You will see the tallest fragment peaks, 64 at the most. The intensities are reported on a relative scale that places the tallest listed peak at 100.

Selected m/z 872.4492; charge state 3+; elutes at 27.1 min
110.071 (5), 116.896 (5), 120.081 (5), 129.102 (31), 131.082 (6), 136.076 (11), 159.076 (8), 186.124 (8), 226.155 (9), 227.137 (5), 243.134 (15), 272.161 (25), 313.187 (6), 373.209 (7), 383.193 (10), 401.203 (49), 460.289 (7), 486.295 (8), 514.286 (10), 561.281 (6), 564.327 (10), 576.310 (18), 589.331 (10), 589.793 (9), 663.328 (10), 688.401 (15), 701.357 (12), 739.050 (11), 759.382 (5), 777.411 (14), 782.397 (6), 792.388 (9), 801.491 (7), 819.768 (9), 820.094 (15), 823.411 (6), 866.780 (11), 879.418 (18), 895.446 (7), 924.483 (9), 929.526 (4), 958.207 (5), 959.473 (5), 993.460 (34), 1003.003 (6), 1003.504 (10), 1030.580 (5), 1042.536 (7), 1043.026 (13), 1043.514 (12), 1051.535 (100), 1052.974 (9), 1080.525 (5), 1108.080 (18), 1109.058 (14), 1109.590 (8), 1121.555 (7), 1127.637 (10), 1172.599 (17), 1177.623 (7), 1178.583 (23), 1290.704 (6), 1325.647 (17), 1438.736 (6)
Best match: SAIELPSKSTYIFGKNSTDSNISR
Confidence: near certain, 99%
Chemical formula: C113H183N31O40
Backbone bonds with an ion: 14 of 23
Protein: Uncharacterized protein (Amuc_0174, B2ULX4)
Position in protein: 195-218
Ion assignments:
y5 576.310
y7 792.388
y8 879.418
y9 993.460
y10 1121.555
y10++ 561.281
y11 1178.583
y11++ 589.793
y12 1325.647
y12++ 663.328
y13 1438.736
y16++ 895.446
y18++ 1003.003
y19++ 1051.535
y20++ 1108.080
y21++ 1172.599
b2 159.076
b3 272.161
b4 401.203
b5 514.286
b11 1177.623
b12 1290.704
y19-H2O++ 1042.536
y19-NH3++ 1043.026
b4-H2O 383.193
a2 131.082
a4 373.209
a5 486.295
p-NH3+++ 866.780
GK internal 186.124
IE internal 243.134
PSK internal 313.187
Imm-F 120.081
Imm-Y 136.076
y18++ iso1 1003.504

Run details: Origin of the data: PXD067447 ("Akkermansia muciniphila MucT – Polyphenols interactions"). Sample source (organism): Akkermansia muciniphila ATCC BAA-835. Sample conditions: strain: MucT (ATCC BAA-835); material: cells; medium: basal medium; treatment: vehicle control; time: 21 h. Proteins were proteolysed with trypsin. MS2 spectra: HCD, acquired on Orbitrap Exploris 480.